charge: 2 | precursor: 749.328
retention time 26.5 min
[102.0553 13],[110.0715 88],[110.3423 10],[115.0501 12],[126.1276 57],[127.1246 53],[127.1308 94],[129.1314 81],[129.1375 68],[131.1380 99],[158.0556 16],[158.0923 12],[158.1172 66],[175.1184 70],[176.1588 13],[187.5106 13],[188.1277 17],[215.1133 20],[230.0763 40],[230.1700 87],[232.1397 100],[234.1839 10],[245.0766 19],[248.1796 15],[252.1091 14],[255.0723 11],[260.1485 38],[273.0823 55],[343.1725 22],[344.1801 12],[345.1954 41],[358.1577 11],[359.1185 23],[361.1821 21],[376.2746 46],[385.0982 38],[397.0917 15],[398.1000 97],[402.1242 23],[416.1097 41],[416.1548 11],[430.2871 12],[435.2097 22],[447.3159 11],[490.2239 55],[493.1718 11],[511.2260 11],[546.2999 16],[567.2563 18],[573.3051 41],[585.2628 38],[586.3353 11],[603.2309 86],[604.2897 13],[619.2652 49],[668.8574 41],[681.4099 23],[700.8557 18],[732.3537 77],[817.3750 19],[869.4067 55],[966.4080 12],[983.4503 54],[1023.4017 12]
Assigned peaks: 175.1184 = y1 +R, 232.1397 = y2 +G, 361.1821 = y3 +E, 490.2239 = y4 +E, 619.2652 = y5 +E, 732.3537 = y6 +L, 869.4067 = y7 +H, 435.2097 = y7^2, 983.4503 = y8 +N, 158.0556 = b1 +(+43.01)-N, 273.0823 = b2 +D, 402.1242 = b3 +E, 158.0923 = y1-NH3, 215.1133 = y2-NH3, 343.1725 = y3-H2O, 604.2897 = y10-H2O^2, 255.0723 = b2-H2O, 385.0982 = b3-NH3, 358.1577 = internal DEL, 102.0553 = immonium E, 110.0715 = immonium H
Match: (+43.01)-NDELNHLEEEGR
How sure: 0.99
Next best: n/a
PTMs: carbamylation on the N-terminus; Elemental formula: C59H92N20O26; Monoisotopic mass: 1496.6492 Da; Bonds covered: 11 of 11; Stretches of unproven order: none

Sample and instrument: The sample under study is from Homo sapiens. Cleavage enzyme: trypsin. Fragment ions were generated by HCD.